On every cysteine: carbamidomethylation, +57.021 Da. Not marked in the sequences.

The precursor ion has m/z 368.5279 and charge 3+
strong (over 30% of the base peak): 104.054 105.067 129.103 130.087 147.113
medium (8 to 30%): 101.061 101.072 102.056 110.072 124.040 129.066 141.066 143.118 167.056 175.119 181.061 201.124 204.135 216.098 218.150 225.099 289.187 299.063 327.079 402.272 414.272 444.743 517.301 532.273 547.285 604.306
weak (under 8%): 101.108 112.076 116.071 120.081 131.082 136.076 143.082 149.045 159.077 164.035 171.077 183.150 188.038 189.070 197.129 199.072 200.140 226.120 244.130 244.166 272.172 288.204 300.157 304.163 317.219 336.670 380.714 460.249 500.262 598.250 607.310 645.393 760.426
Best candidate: SQGADKDLAAK [0.99]
Theoretical neutral mass: 1102.5619 Da
Bond coverage: 8 of 10
From protein: Microtubule-actin cross-linking factor 1, isoforms 6/7 (MACF1, O94854)
Location: 2089-2099
Precursor neutral mass: 1102.562 Da
Order taken from the database: S1-Q2, G3-A4
Ion assignments: y1 at 147.113; y2 at 218.150; y3 at 289.187; y4 at 402.272; y5 at 517.301; y6 at 645.393; y7 at 760.426; y7++ at 380.714; y9++ at 444.743; b2 at 216.098; y1-H2O at 129.103; y1-NH3 at 130.087; y2-H2O at 200.140; y2-NH3 at 201.124; b2-NH3 at 199.072; int(DLA) at 300.157; Imm-Q at 101.072; Imm-K at 101.108

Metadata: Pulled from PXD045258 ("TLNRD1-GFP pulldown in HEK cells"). Sample origin: Homo sapiens. Enzymatic digestion was performed using trypsin. Instrument = Orbitrap Fusion Lumos; fragmentation = HCD.